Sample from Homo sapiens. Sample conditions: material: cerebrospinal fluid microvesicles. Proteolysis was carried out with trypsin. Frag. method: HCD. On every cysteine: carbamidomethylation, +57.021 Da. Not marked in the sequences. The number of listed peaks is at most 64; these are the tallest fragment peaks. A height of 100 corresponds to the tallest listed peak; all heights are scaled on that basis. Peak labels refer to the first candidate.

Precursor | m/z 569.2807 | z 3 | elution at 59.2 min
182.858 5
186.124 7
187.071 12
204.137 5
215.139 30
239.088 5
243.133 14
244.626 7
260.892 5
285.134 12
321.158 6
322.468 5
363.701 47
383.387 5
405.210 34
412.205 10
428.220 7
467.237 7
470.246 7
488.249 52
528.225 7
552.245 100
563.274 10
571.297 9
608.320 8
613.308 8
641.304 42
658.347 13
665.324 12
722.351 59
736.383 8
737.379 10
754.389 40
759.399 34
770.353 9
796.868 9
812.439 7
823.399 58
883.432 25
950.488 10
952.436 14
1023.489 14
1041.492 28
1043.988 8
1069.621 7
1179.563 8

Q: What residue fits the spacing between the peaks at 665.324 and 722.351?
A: Difference 57.027, in line with glycine (G) (residue mass 57.021).

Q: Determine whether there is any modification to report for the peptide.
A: Yes. The peptide carries the following: oxidation on M11.

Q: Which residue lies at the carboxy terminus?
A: R = arginine.

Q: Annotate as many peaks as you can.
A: y3 +TER at 405.210; y4 +M[Oxidation] at 552.245; y5 +I at 665.324; y6 +G at 722.351; y7 +T at 823.399; y7^2 at 412.205; y8 +E at 952.436; y10 +NI at 1179.563; y13^2 +EFH at 796.868; b2 +LE at 243.133; b5 +FHN at 641.304; b5^2 at 321.158; b6 +I at 754.389; b7 +E at 883.432; b9 +TG at 1041.492; y4-CH4SO at 488.249; y7-CH4SO at 759.399; b6-H2O at 736.383; b9-H2O at 1023.489; a2 at 215.139; a5 at 613.308; precursor-H2O^3 at 563.274; int FH at 285.134

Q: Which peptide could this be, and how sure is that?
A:
1. LEFHNIETGIM[Oxidation]TER (very high)

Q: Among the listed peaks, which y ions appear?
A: y3, y4, y5, y6, y7, y8, y10 and y13.

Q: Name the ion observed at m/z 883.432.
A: That's b7 at m/z 883.432, in other words the first 7 residues (LEFHNIE), charge 1+.

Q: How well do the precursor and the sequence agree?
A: The m/z should be 569.2787 in theory, so the error is +3.6 ppm.